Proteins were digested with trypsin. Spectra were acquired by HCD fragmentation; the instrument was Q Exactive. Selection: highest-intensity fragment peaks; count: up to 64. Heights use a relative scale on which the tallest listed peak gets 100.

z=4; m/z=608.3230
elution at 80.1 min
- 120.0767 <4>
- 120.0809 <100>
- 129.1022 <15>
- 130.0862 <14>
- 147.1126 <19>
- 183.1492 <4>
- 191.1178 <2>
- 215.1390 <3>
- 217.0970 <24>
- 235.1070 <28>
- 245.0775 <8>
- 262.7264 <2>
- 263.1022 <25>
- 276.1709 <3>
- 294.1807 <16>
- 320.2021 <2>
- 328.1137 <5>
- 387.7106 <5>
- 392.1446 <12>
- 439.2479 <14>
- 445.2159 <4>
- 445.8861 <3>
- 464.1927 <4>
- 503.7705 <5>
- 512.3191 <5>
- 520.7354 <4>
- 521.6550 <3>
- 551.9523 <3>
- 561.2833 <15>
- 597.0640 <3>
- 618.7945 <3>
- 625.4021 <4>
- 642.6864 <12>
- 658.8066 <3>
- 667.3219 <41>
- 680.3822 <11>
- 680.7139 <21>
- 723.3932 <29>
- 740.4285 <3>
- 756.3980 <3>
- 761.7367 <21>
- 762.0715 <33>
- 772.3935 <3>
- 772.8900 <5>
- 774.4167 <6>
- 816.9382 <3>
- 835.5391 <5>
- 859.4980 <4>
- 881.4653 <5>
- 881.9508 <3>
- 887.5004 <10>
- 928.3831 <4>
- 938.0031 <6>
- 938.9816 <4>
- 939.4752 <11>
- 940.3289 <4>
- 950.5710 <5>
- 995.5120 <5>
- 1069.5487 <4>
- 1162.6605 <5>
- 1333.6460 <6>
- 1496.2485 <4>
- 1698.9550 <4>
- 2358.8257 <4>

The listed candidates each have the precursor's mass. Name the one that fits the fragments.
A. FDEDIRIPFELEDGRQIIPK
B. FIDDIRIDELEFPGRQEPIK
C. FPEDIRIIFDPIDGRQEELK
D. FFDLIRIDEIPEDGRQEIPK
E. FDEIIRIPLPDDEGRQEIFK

Chosen: E (FDEIIRIPLPDDEGRQEIFK). Matched b and y fragment ions: 8 for A, 3 for B, 3 for C, 4 for D and 19 for E.

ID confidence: near certain, 99%
Labelled peaks: immonium F at 120.08, y11²⁺ at 667.32, y19³⁺ isotope at 762.07, y18³⁺ at 723.39, a2 at 235.11, b2 at 263.10, y19³⁺ at 761.74, y17³⁺ isotope at 680.71, y1 at 147.11, y2 at 294.18, y1-H2O at 129.10, y9²⁺ at 561.28, y7²⁺ at 439.25, y1-NH3 at 130.09, y16³⁺ at 642.69, b3 at 392.14, y17³⁺ at 680.38, b16-NH3²⁺ at 939.48, b7 at 887.50, internal DE at 245.08, b6 at 774.42, y11 at 1333.65, y13²⁺ isotope at 772.89, internal PDD at 328.11, y8²⁺ at 503.77, internal EIIR at 512.32, b6²⁺ at 387.71, b16-H2O²⁺ at 938.98, y11³⁺ at 445.22, a7 at 859.50, b6-H2O at 756.40, y13²⁺ at 772.39, y10²⁺ at 618.79, y11-NH3²⁺ at 658.81, y2-H2O at 276.17